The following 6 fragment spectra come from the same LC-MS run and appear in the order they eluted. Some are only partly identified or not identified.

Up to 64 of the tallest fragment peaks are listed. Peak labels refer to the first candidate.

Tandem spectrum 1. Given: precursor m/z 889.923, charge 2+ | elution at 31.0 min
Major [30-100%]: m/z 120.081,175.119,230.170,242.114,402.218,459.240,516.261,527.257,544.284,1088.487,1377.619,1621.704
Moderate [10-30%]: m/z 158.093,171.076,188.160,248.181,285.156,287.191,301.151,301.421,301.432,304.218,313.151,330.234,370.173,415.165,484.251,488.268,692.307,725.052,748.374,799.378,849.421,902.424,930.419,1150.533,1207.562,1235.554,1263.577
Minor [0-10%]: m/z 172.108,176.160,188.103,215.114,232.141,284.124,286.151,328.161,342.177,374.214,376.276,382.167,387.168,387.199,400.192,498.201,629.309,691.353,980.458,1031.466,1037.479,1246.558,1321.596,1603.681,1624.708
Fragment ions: 120.081 -> imm F, 158.093 -> y1-NH3+, 171.076 -> internal GP[+15.9949], 175.119 -> y1+, 215.114 -> y2-NH3+, 230.170 -> tag ion, 232.141 -> y2+, 242.114 -> internal P[+15.9949]GA, 284.124 -> internal GP[+15.9949]P[+15.9949], 286.151 -> y3-NH3+, 287.191 -> b1+, 313.151 -> internal P[+15.9949]GAA, 370.173 -> internal P[+15.9949]GAAG, 374.214 -> y4+, 402.218 -> b2+, 415.165 -> internal P[+15.9949]P[+15.9949]GM, 459.240 -> b3+, 488.268 -> a4+, 516.261 -> b4+, 527.257 -> y6-NH3+, 544.284 -> y6+, 629.309 -> b5+, 691.353 -> y7+, 748.374 -> y8+, 799.378 -> b7+, 849.421 -> y9+, 902.424 -> a8+, 930.419 -> b8+, 980.458 -> y10+, 1031.466 -> b9+, 1037.479 -> y11+, 1088.487 -> b10+, 1150.533 -> y12+, 1207.562 -> a11+, 1235.554 -> b11+, 1246.558 -> y13-NH3+, 1263.577 -> y13+, 1377.619 -> y15+
Plausible peptides:
* [+229.1629]-GDGGP[+15.9949]P[+15.9949]GMTGFP[+15.9949]GAAGR	75%
* another sequence or form	25%

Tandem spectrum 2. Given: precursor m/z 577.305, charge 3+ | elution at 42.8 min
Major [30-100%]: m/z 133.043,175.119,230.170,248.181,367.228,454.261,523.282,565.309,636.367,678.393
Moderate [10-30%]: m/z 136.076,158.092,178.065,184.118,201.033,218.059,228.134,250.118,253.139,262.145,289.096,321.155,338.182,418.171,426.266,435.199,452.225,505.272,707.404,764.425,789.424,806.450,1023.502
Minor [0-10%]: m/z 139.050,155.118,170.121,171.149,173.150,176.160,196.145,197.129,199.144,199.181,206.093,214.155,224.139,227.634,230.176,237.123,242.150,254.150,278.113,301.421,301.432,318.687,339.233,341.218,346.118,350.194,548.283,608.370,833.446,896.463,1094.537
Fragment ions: 133.043 -> imm C(cam), 136.076 -> imm Y, 158.092 -> y1-NH3+, 175.119 -> y1+, 184.118 -> b1++, 214.155 -> internal QI-CO, 218.059 -> internal GC[+57.0215], 227.634 -> b2++, 228.134 -> internal IN, 230.170 -> tag ion, 242.150 -> internal QI, 250.118 -> internal NY-CO, 253.139 -> b3-H2O++, 254.150 -> internal S[-18.0106]LA, 262.145 -> b3++, 278.113 -> internal NY, 289.096 -> internal C[+57.0215]Q, 318.687 -> b4++, 321.155 -> y2-NH3+, 338.182 -> y2+, 339.233 -> a1+, 341.218 -> internal IIN, 346.118 -> internal GC[+57.0215]Q, 367.228 -> b1+, 426.266 -> a2+, 435.199 -> y3-NH3+, 452.225 -> y3+, 454.261 -> b2+, 505.272 -> b3-H2O+, 523.282 -> b3+, 548.283 -> y4-NH3+, 565.309 -> y4+, 608.370 -> a4+, 636.367 -> b4+, 678.393 -> y5+, 707.404 -> b5+, 764.425 -> b6+, 789.424 -> y6-NH3+, 806.450 -> y6+, 1023.502 -> y8+, 1094.537 -> y9+
Plausible peptides:
* [+229.1629]-HSS[-18.0106]LAGC[+57.0215]QIINYR	90%

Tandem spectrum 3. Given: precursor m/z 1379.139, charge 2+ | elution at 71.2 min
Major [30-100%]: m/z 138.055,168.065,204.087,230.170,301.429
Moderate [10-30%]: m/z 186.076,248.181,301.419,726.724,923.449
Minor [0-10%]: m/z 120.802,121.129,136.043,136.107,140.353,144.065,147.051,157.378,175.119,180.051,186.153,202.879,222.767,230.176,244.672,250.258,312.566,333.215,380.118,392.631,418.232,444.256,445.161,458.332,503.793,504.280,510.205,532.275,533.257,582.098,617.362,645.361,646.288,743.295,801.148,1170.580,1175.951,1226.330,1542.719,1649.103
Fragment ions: 175.119 -> y1+, 230.170 -> tag ion, 333.215 -> a1+, 418.232 -> b2+, 444.256 -> y4+, 504.280 -> a3+, 532.275 -> b3+, 617.362 -> a4+, 645.361 -> b4+, 923.449 -> b6+
Plausible peptides:
* [+229.1629]-MGNLYDIDEDQM[+15.9949]LQETGNPATR selected as M+1	70%
* another sequence or form	30%

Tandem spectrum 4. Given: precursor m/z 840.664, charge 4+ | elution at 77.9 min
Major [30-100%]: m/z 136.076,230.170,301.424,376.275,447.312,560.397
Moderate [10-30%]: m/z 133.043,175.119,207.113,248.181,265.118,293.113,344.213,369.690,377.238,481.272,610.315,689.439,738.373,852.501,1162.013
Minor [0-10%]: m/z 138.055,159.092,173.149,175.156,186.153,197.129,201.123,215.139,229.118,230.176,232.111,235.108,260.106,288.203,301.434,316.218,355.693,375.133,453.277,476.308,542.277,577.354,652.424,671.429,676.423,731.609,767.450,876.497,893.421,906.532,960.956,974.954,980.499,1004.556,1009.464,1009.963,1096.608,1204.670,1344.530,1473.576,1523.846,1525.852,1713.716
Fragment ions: 133.043 -> imm C(cam), 136.076 -> imm Y, 201.123 -> internal DL-CO, 207.113 -> internal AY-CO, 229.118 -> internal DL, 230.170 -> tag ion, 232.111 -> internal C[+57.0215]V-CO, 235.108 -> internal AY, 260.106 -> internal C[+57.0215]V, 265.118 -> internal YE-CO, 293.113 -> internal YE, 316.218 -> a1+, 344.213 -> b1+, 369.690 -> b4++, 375.133 -> internal C[+57.0215]VD, 376.275 -> y1+, 447.312 -> y2+, 453.277 -> a2+, 481.272 -> b2+, 560.397 -> y3+, 610.315 -> b3+, 671.429 -> y4-H2O+, 689.439 -> y4+, 738.373 -> b4+, 852.501 -> y5+, 893.421 -> b13++, 974.954 -> b14++, 980.499 -> b6+, 1162.013 -> b17++
Plausible peptides:
* [+229.1629]-NHEQLEGNERYEGYC[+57.0215]VDLAYEIAK[+229.1629] selected as M+1	99%

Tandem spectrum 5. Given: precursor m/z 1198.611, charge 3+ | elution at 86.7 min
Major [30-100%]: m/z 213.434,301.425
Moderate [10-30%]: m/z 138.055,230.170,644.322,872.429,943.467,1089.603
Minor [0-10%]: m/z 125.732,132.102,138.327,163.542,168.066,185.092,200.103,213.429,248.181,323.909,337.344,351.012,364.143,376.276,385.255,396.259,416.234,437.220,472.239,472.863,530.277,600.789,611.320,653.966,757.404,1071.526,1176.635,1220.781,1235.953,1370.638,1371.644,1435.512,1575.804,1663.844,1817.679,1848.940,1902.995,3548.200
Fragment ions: 230.170 -> tag ion, 385.255 -> y3+, 416.234 -> b2+, 530.277 -> b3+, 644.322 -> b4+, 757.404 -> b5+, 872.429 -> b6+, 943.467 -> b7+, 1071.526 -> b8+, 1089.603 -> y11+, 1176.635 -> y12+, 1370.638 -> b11-H2O+, 1371.644 -> b11-H2O+ isotope, 1575.804 -> y16+, 1848.940 -> y19+
Plausible peptides:
* [+229.1629]-AN[+0.9840]NNIDAQETSIMISVSPSTNSP[+15.9949]PAPASPAPIR	20%
* [+229.1629]-AN[+0.9840]NNIDAQETSIMISVSPSTNSPP[+15.9949]APASPAPIR	20%
* [+229.1629]-AN[+0.9840]NNIDAQETSIMISVSPSTNSPPAP[+15.9949]ASPAPIR	20%
* [+229.1629]-AN[+0.9840]NNIDAQETSIMISVSPSTNSPPAPASP[+15.9949]APIR	20%

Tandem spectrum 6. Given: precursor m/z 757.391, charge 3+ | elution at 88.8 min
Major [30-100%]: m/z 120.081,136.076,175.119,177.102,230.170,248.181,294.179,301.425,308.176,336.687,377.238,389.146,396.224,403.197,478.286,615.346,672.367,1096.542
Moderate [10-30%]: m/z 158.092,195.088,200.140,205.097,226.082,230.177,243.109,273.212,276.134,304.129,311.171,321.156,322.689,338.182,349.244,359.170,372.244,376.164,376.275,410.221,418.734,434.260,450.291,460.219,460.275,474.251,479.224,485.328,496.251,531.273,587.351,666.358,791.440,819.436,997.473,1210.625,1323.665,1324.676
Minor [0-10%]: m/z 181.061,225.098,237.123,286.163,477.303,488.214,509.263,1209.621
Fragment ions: 120.081 -> imm F, 136.076 -> imm Y, 158.092 -> y1-NH3+, 175.119 -> y1+, 177.102 -> internal GF-CO, 195.088 -> internal HG, 205.097 -> internal GF, 230.170 -> tag ion, 243.109 -> internal QN, 276.134 -> internal FQ, 308.176 -> b3++, 321.156 -> y2-NH3+, 336.687 -> b4++, 338.182 -> y2+, 349.244 -> a1+, 377.238 -> b1+, 389.146 -> internal D[-18.0106]AYG, 410.221 -> b5++, 450.291 -> a2+, 460.275 -> b2-H2O+, 474.251 -> b6++, 478.286 -> b2+, 479.224 -> y4-NH3+, 496.251 -> y4+, 531.273 -> b7++, 587.351 -> a3+, 615.346 -> b3+, 666.358 -> y6+, 672.367 -> b4+, 791.440 -> a5+, 819.436 -> b5+, 997.473 -> y9+, 1096.542 -> y10+, 1209.621 -> y11+, 1210.625 -> y11+ isotope, 1323.665 -> y12+, 1324.676 -> y12+ isotope
Plausible peptides:
* [+229.1629]-FTHGFQNIVD[-18.0106]AYGIGTYR	85%
* another sequence or form	15%

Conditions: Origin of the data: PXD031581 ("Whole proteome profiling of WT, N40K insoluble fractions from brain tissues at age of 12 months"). Source organism: Mus musculus. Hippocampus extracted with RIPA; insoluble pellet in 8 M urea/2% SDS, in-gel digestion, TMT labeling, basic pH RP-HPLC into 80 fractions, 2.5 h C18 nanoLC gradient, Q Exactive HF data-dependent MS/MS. The sample: run type: fraction series; material: hippocampus; time: 12 months of age; extract: RIPA-insoluble fraction (8 M urea, 2% SDS); tmt mix: wild type and N40K transgenic; fraction: 30. Protease used: trypsin. The mass spectrometer used was Q Exactive HF, with HCD as the fragmentation method.